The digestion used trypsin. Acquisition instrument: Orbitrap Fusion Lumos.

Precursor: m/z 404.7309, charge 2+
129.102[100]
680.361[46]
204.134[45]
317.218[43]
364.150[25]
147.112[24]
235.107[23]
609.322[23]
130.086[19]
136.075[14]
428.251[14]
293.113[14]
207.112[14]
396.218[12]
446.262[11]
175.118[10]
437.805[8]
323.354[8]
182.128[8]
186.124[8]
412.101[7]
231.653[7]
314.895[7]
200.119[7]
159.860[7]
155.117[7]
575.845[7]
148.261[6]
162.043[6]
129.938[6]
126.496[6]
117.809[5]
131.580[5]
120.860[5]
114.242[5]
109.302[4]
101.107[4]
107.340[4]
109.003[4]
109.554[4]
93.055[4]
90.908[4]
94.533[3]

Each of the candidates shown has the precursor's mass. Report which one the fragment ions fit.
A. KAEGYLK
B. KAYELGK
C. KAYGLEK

B, sequence KAYELGK. Matched b and y ions by option: 3 for A, 6 for B and 4 for C.

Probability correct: 0.99
Ion assignments:
101.11  a1
129.10  y1-H2O
130.09  y1-NH3
136.08  Y immonium
147.11  y1
182.13  b2-H2O
186.12  y2-H2O
204.13  y2
207.11  internal AY-CO
235.11  internal AY
293.11  internal YE
317.22  y3
364.15  internal AYE
396.22  p-NH3^2
428.25  y4-H2O
446.26  y4
609.32  y5
680.36  y6